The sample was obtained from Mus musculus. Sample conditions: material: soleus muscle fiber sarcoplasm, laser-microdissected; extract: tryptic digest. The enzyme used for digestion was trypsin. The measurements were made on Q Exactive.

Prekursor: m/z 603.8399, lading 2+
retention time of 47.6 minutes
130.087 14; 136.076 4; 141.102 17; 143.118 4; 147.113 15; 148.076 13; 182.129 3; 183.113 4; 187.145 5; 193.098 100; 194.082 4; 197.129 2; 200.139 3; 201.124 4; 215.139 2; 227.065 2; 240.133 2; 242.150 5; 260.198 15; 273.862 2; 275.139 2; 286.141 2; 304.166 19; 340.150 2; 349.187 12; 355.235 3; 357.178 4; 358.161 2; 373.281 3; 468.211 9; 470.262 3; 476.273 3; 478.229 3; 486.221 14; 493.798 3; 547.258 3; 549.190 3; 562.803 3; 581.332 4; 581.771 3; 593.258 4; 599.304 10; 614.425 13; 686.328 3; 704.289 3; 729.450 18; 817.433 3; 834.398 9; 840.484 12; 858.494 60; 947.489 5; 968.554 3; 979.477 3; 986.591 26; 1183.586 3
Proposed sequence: (cam)-YKEDLQILK (confidence 0.80)
Precursor neutral mass: 1205.665 Da
Peaks accounted for: 193.098 is a1; 858.494 is y7; 986.591 is y8; 729.450 is y6; 260.198 is y2; 147.113 is y1; 486.221 is internal-EDLQ; 130.087 is y1-NH3; 614.425 is y5; 840.484 is y7-H2O; 349.187 is b2; 834.398 is b6; 242.150 is internal-LQ; 947.489 is b7; 357.178 is internal-DLQ; 136.076 is immonium Y; 593.258 is b4; 373.281 is y3; 478.229 is b3; 493.798 is y8++; 470.262 is internal-DLQI; 355.235 is internal-LQI; 358.161 is internal-EDL; 340.150 is internal-EDL-H2O